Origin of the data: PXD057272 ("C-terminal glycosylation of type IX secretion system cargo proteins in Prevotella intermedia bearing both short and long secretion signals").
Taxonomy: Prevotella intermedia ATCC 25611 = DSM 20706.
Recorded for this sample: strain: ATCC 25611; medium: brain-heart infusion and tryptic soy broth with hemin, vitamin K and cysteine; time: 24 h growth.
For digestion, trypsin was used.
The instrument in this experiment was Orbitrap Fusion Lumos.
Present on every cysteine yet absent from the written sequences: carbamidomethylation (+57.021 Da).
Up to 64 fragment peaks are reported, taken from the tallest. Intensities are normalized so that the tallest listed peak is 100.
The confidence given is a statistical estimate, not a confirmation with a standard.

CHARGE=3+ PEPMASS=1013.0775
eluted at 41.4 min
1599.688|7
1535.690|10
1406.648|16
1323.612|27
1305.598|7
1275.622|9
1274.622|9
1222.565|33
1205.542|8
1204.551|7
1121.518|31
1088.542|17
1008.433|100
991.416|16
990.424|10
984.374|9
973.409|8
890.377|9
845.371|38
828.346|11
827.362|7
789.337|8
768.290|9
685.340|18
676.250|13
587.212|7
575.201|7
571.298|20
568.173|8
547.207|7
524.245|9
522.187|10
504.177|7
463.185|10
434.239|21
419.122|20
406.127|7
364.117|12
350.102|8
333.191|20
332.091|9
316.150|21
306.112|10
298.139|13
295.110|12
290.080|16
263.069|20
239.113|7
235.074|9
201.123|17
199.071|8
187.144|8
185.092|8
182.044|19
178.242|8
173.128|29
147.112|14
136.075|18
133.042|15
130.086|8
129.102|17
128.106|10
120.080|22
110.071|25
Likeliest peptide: VTDM[+15.9949]SSMFSFCEEM[+15.9949]TTIYCNHTWK
Match confidence: 0.80
Next best: VTDMSSM[+15.9949]FSFCEEM[+15.9949]TTIYCNHTWK, 0.20
Localization is not certain.
Precursor neutral mass: 3036.211 Da
Peak identities (top candidate):
m/z 110.071: imm(H)
m/z 120.080: imm(F)
m/z 129.102: y1-H2O
m/z 130.086: y1-NH3
m/z 133.042: imm(C(cam))
m/z 136.075: imm(Y)
m/z 147.112: y1
m/z 173.128: a2
m/z 201.123: b2
m/z 235.074: internal-M[+15.9949]S
m/z 239.113: internal-HT
m/z 263.069: internal-DM[+15.9949]
m/z 290.080: internal-CE
m/z 298.139: b3-H2O
m/z 306.112: internal-SSM
m/z 316.150: b3
m/z 332.091: internal-DM[+15.9949]S-H2O
m/z 333.191: y2
m/z 350.102: internal-DM[+15.9949]S
m/z 364.117: internal-TDM[+15.9949]
m/z 406.127: internal-EEM[+15.9949]
m/z 419.122: internal-CEE
m/z 434.239: y3
m/z 463.185: b4
m/z 571.298: y4
m/z 575.201: internal-YCNH
m/z 685.340: y5
m/z 768.290: b7
m/z 827.362: y6-H2O
m/z 828.346: y6-NH3
m/z 845.371: y6
m/z 984.374: b9-H2O
m/z 990.424: y7-H2O
m/z 991.416: y7-NH3
m/z 1008.433: y7
m/z 1121.518: y8
m/z 1204.551: y9-H2O
m/z 1205.542: y9-NH3
m/z 1222.565: y9
m/z 1305.598: y10-H2O
m/z 1323.612: y10
m/z 1406.648: y11-CH4SO
m/z 1535.690: y12-CH4SO
m/z 1599.688: y12